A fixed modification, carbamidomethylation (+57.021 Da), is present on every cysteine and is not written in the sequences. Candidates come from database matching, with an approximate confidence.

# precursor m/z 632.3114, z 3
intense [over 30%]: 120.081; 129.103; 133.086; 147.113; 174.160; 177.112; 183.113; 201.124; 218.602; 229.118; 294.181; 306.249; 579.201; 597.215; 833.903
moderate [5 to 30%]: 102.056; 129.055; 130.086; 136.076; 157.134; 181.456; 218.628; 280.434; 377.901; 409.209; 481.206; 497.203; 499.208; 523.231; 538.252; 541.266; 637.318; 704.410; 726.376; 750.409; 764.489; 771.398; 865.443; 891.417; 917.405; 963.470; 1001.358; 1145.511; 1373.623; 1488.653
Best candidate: LDSELRGMQDLVEDFK (confidence 99%)
Mods: none
Matched intensity: 46%
Bonds covered: 10 of 15
Protein match: Keratin, type II cytoskeletal 6A (KRT6A, P02538)
Position in protein: 235-250
Measured neutral mass: 1893.912 Da
Stretches of unproven order: S3-G7, M8-Q9
Fragment annotation:
m/z 102.06: Imm-E
m/z 120.08: Imm-F
m/z 129.10: y1-H2O
m/z 130.09: y1-NH3
m/z 147.11: y1
m/z 201.12: a2
m/z 229.12: b2
m/z 294.18: y2
m/z 409.21: y3
m/z 538.25: y4
m/z 637.32: y5
m/z 750.41: y6
m/z 771.40: b7
m/z 833.90: y14²⁺
m/z 865.44: y7
m/z 891.42: y15²⁺
m/z 1145.51: b10

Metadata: Sample organism: Mus musculus. Sample conditions: material: liver nuclei (MNase-digested chromatin extract); genotype: FLAG-HA-H3.3A heterozygous; treatment: native anti-HA pull-down (bait FLAG-HA-H3.3A nucleosomes); time: CT20; setting: constant darkness after 12 h light-dark entrainment. For digestion, trypsin was used. The mass spectrometer used for acquisition was Q Exactive HF.